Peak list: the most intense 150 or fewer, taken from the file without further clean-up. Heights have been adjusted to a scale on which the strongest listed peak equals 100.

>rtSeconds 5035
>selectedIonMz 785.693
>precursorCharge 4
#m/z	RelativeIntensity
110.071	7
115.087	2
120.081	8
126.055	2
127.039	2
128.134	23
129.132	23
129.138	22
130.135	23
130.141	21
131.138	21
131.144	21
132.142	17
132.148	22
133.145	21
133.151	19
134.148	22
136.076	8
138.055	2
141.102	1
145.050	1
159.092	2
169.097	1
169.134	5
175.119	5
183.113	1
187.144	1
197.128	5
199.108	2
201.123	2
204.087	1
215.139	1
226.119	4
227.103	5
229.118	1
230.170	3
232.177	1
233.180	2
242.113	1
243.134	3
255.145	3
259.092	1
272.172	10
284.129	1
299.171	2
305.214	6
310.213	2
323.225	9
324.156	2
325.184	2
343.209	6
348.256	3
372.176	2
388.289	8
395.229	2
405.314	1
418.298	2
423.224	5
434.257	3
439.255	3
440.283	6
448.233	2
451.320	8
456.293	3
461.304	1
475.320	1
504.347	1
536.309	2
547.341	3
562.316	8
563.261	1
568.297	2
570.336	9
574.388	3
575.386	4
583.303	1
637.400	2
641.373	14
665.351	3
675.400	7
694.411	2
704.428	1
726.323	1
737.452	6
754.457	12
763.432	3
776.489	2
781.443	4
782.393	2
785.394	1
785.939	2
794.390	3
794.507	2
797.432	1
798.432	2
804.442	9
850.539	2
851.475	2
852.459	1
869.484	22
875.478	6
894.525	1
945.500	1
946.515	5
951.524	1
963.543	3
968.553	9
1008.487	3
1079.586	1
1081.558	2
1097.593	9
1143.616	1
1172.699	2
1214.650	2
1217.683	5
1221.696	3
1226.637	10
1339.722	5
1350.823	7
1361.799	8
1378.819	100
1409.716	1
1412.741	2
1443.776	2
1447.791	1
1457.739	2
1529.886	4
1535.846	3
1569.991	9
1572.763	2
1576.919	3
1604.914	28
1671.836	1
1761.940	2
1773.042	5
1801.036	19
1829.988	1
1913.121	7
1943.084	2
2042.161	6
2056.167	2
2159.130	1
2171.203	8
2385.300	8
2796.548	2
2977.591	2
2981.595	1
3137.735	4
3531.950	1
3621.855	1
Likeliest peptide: (+304.21)-EQLEAAK(+304.21)PEPVIEEVDLANLAPR (0.99)
Molecular formula: C127[13C]14H233N31[15N]4O44; Calculated monoisotopic mass: 3138.7422 Da; Share of listed intensity explained: 74%; Bond coverage: 20 of 22; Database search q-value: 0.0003; Protein match: Coiled-coil domain containing 12 (Ccdc12, A0ABK0LVA5); Position in protein: 122-144; Protein's organism: Rattus norvegicus
Explained peaks: 128.134 (tag reporter), 129.132 (tag reporter), 129.138 (tag reporter), 130.135 (tag reporter), 130.141 (tag reporter), 131.138 (tag reporter), 131.144 (tag reporter), 132.142 (tag reporter), 132.148 (tag reporter), 133.145 (tag reporter), 133.151 (tag reporter), 134.148 (tag reporter), 141.102 (int AP-CO), 169.097 (int AP), 169.134 (int PV-CO), 175.119 (y1), 197.128 (int PV), 199.108 (int PE-CO), 201.123 (int EV-CO), 215.139 (int LE-CO), 227.103 (int PE), 229.118 (int EV), 243.134 (int LE), 255.145 (y2-NH3), 259.092 (int EE), 272.172 (y2), 299.171 (int LAN), 305.214 (tag ion), 310.213 (int PVI), 324.156 (int PEP), 343.209 (y3), 372.176 (int IEE), 423.224 (int PEPV), 434.257 (b1), 439.255 (int EPVI), 456.293 (y4), 504.347 (int AK(+304.21)), 536.309 (int PEPVI), 562.316 (b2), 568.297 (int PVIEE), 570.336 (y5), 575.386 (int AAK(+304.21)), 641.373 (y6), 665.351 (int PEPVIE), 675.400 (b3), 704.428 (int EAAK(+304.21)), 754.457 (y7), 781.443 (p-NH3^4+), 804.442 (b4), 852.459 (y8-NH3), 869.484 (y8), 875.478 (b5), 946.515 (b6), 951.524 (y9-NH3), 968.553 (y9), 1079.586 (y10-H2O), 1097.593 (y10), 1226.637 (y11), 1339.722 (y12), 1350.823 (a7), 1361.799 (b7-NH3), 1378.819 (b7), 1535.846 (y14), 1576.919 (a9), 1604.914 (b9), 1761.940 (y16), 1773.042 (a11), 1801.036 (b11)

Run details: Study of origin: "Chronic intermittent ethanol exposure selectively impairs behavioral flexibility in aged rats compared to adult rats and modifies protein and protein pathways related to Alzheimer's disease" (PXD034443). Sample from Rattus norvegicus. Recorded for this sample: material: hippocampus; time: aged (70 weeks old at start); tmt mix: ethanol gavage and water gavage rats; fraction: 18. Digestion was done with trypsin. For these measurements the instrument was Q Exactive HF.